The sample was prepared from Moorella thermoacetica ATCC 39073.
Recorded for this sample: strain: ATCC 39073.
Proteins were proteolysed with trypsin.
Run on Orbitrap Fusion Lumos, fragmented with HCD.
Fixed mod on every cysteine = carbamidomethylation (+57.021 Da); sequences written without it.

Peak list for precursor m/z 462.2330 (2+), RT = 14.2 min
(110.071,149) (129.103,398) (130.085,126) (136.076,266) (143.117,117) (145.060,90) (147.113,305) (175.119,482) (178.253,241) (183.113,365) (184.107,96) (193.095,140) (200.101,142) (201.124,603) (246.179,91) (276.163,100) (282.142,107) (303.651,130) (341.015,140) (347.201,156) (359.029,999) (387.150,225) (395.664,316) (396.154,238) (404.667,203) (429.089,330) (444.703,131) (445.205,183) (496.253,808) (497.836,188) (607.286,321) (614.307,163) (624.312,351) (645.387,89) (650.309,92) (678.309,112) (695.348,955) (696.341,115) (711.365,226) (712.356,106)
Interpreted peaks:
175.119	y1
276.163	y2
496.253	y4
624.312	y5
695.348	y6
607.286	y5-NH3
303.651	y5-H2O++
282.142	b3-H2O
201.124	a2
200.101	internal AQ
136.076	imm(Y)
Sequences that fit: {"EVAQGYTR": "99%"}
Intensity explained: 41% | Bonds covered: 5 of 7 | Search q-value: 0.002 | Cleavage: one end was not made by the enzyme